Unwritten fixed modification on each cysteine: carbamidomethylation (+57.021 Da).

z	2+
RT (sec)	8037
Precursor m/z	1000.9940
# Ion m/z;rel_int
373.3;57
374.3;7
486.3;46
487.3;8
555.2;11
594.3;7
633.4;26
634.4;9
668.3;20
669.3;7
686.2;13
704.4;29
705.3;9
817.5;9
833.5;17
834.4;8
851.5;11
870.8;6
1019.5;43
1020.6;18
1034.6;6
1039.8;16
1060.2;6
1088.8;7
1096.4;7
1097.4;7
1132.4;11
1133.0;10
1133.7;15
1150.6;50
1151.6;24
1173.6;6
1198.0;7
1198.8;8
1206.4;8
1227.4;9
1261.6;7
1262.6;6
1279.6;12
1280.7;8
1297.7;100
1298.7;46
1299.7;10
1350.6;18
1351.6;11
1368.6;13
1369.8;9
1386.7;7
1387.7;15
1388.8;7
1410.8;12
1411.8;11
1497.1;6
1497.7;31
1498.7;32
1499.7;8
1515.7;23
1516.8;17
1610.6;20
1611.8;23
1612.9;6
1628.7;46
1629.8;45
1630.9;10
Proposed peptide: EINM(ox)SLFMDSLAFLPEK - 0.99
Calculated monoisotopic mass: 1999.9635 Da | Matched intensity: 76% | Cleavages seen: 10 of 16 | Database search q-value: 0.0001 | Protein: Uncharacterized protein (B9G79_05615, A0A1Z3N6G4) | Location: 80-96
Explained peaks: y3 = 373.3, y4 = 486.3, y5 = 633.4, y7 = 817.5, y9 = 1019.5, y10 = 1150.6, y11 = 1297.7, y12 = 1410.8, y13 = 1497.7, b7 = 851.5, b9 = 1097.4, b12 = 1368.6, b13 = 1515.7, b14 = 1628.7, y15-18^2 = 870.8, b6-18 = 686.2, b7-18 = 833.5, b11-18 = 1279.6, b12-18 = 1350.6, b13-17 = 1498.7, b14-17 = 1611.8, b6 or y6 = 704.4, y3 isotope = 374.3, y4 isotope = 487.3, y5 isotope = 634.4, y9 isotope = 1020.6, y10 isotope = 1151.6, b11-18 isotope = 1280.7, y11 isotope = 1298.7, b12 isotope = 1369.8, y12 isotope = 1411.8, b13-17 isotope = 1499.7, b13 isotope = 1516.8, b14-17 isotope = 1612.9, b14 isotope = 1629.8

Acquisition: Sample details: organism: Bdellovibrio bacteriovorus; material: cells; extract: sucrose gradient top fraction (soluble cytosolic proteins); method: LTQ Orbitrap Velos, CID, 120 min stepped gradient. Enzyme: trypsin. Method used for fragmentation: CID. Fragment masses are of low resolution, good to about 0.5 m/z.